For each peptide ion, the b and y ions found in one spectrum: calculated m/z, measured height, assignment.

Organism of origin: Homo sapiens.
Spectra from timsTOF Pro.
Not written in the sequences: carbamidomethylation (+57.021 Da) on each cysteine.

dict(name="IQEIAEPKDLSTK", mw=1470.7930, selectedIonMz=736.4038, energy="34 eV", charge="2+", moz=[242.1499,371.1925,563.3035,988.5309,1101.6150,1230.6576,1325.6947,1358.7162], intensity=[100,74,63,43,6,21,14,14], label=["b2+","b3+","y5+","y9+","y10+","y11+","b12+","y12+"])

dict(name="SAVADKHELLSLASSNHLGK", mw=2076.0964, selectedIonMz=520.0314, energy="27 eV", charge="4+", moz=[258.1448,371.6957,407.2143,419.7063,454.2773,463.7563,476.2484,507.2724,532.7904,563.8144,655.3522,742.3842,753.4072,813.4213,910.4867,926.5054,1013.5374,1126.6215], intensity=[100,43,41,44,76,88,87,53,75,60,81,80,80,89,62,89,40,6], label=["b3+","y7++","y8++","b8++","y4+","y9++","b9++","y10++","b10++","y11++","y6+","y7+","y14++","y8+","y17++","y9+","y10+","y11+"])

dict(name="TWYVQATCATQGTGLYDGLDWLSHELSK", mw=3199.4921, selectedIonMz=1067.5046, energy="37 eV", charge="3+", moz=[288.1343,550.2660,642.8328,678.3246,700.3624,850.4094,999.5258,1081.4772,1176.0522,1226.5760,1262.0946,1326.1239], intensity=[100,81,77,9,64,38,64,43,20,30,45,35], label=["b2+","b4+","y11++","b5+","y6+","b7+","y8+","b9+","y21++","y22++","y23++","y24++"])

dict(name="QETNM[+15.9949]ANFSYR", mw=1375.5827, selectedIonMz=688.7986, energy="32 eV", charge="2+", moz=[258.1085,338.1823,425.2143,572.2827,686.3256,691.2715,757.3628,1119.4888], intensity=[100,20,64,39,42,45,78,26], label=["b2+","y2+","y3+","y4+","y5+","b6+","y6+","y9+"])

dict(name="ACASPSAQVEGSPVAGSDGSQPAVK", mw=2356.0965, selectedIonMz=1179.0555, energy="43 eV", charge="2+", moz=[390.1442,414.2711,773.3246,1001.4357,1016.5007,1212.6219,1242.5419,1584.7864], intensity=[38,48,61,89,60,100,45,87], label=["b4+","y4+","b8+","b10+","y11+","y13+","b13+","y17+"])

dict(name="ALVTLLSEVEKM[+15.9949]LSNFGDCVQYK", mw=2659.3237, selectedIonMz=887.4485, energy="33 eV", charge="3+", moz=[284.1969,385.2445,498.3286,1082.0084,1138.5505,1189.0743], intensity=[61,100,55,54,57,71], label=["b3+","b4+","b5+","y18++","y19++","y20++"])

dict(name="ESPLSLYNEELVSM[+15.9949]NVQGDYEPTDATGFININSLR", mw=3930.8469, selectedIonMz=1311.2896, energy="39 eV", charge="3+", moz=[489.2780,602.3621,716.4050,829.4890,991.9763], intensity=[49,100,65,19,44], label=["y4+","y5+","y6+","y7+","y18++"])

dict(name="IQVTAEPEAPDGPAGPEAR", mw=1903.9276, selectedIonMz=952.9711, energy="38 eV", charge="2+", moz=[242.1499,513.3031,529.2729,642.3457,697.3628,754.3842,868.4411,869.4112,939.4782,966.4639,1037.5011,1151.5579,1166.5437,1263.5964,1305.6321,1392.6390], intensity=[100,41,60,85,42,59,53,66,86,36,52,69,10,41,30,10], label=["b2+","b5+","y5+","b6+","y7+","y8+","b8+","y9+","b9+","y10+","y11+","b11+","y12+","y13+","b13+","y14+"])

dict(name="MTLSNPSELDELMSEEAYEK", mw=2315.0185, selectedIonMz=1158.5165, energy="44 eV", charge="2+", moz=[276.1554,346.1795,433.2115,439.2187,510.2558,547.2545,639.2985,644.3073,731.3392,768.3410,855.3730,973.4659,986.4135,1099.4976,1228.5402,1343.5671,1456.6512,1461.6600], intensity=[79,53,69,61,51,39,97,93,89,50,7,42,52,55,39,30,46,100], label=["y2+","b3+","b4+","y3+","y4+","b5+","y5+","b6+","b7+","y6+","y7+","b9+","y8+","y9+","y10+","y11+","y12+","b13+"])

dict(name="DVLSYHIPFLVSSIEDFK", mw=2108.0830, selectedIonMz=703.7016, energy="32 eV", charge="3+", moz=[215.1026,328.1867,409.2082,415.2187,462.7373,463.2425,536.7767,538.2507,593.3188,641.3399,642.8530,651.3348,686.3690,697.8820,715.3409,738.3668,825.3989,828.4250,891.4590,924.4673,925.4778,948.0011,1037.5514,1072.5463,1185.6302,1281.6725], intensity=[35,34,15,31,31,10,23,15,30,31,23,25,26,36,20,18,100,50,20,37,22,17,22,32,19,19], label=["b2+","b3+","y3+","b4+","y8++","b8++","b9++","y4+","b10++","y11++","b11++","y5+","b12++","y12++","b6+","y6+","y7+","b7+","y15++","y8+","b8+","y16++","y9+","b9+","b10+","y11+"])

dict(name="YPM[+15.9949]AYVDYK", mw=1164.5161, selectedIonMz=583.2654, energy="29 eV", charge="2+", moz=[310.1761,408.1588,425.2031,479.1959,524.2715,642.2592,687.3348,741.3276,758.3719,856.3546,905.4073,1002.4601,1019.4179], intensity=[100,44,86,27,92,30,37,12,88,27,78,53,30], label=["y2+","b3+","y3+","b4+","y4+","b5+","y5+","b6+","y6+","b7+","y7+","y8+","b8+"])

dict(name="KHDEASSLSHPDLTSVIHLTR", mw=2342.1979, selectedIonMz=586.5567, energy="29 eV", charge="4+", moz=[369.7347,381.1881,389.2507,413.2507,510.2307,526.3096,626.3564,639.3937,652.7969,755.3318,825.4941,852.9130,868.4159,909.4550,926.5418,955.4479,1039.6259,1251.7056], intensity=[48,41,60,50,39,43,100,27,41,56,25,34,30,50,26,40,32,21], label=["y6++","b3+","y3+","y7++","b4+","y4+","y11++","y5+","b12++","b7+","y7+","b16++","b8+","b17++","y8+","b9+","y9+","y11+"])